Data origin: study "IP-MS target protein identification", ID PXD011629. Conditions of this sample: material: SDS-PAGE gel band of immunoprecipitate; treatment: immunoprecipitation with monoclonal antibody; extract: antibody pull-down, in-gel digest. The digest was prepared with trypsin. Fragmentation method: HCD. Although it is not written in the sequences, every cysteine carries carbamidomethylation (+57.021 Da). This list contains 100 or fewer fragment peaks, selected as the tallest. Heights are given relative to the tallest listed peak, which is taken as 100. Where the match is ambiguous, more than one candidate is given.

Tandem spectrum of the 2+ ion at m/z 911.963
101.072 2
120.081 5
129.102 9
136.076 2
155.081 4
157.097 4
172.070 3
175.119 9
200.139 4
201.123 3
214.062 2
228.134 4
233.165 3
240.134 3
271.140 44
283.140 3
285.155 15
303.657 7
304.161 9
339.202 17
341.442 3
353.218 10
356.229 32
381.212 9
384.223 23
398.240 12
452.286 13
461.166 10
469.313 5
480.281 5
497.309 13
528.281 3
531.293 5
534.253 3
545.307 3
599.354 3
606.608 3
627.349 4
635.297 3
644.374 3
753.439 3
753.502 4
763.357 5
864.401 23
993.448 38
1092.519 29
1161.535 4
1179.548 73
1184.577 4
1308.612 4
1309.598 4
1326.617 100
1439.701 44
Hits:
* VGNILFSVETQTTEER (99%)
Chemical formula: C78H127N21O29 | Cleavages seen: 13 of 15 | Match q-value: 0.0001 | Neutral mass: 1821.911 Da | Order not shown by the fragments: V1-G2, T13-E14
Assignments:
| m/z | ion |
|---|---|
| 101.072 | imm Q |
| 120.081 | imm F |
| 129.102 | a(2) |
| 157.097 | b(2) |
| 172.070 | internal GN |
| 175.119 | y(1) |
| 200.139 | internal NI-CO |
| 228.134 | internal NI |
| 271.140 | b(3) |
| 285.155 | internal GNI |
| 304.161 | y(2) |
| 356.229 | a(4) |
| 384.223 | b(4) |
| 398.240 | internal GNIL |
| 469.313 | a(5) |
| 480.281 | b(5)-NH3 |
| 497.309 | b(5) |
| 534.253 | y(4) |
| 627.349 | b(6)-NH3 |
| 635.297 | y(5) |
| 644.374 | b(6) |
| 763.357 | y(6) |
| 864.401 | y(7) |
| 993.448 | y(8) |
| 1092.519 | y(9) |
| 1161.535 | y(10)-H2O |
| 1179.548 | y(10) |
| 1308.612 | y(11)-H2O |
| 1309.598 | y(11)-NH3 |
| 1326.617 | y(11) |
| 1439.701 | y(12) |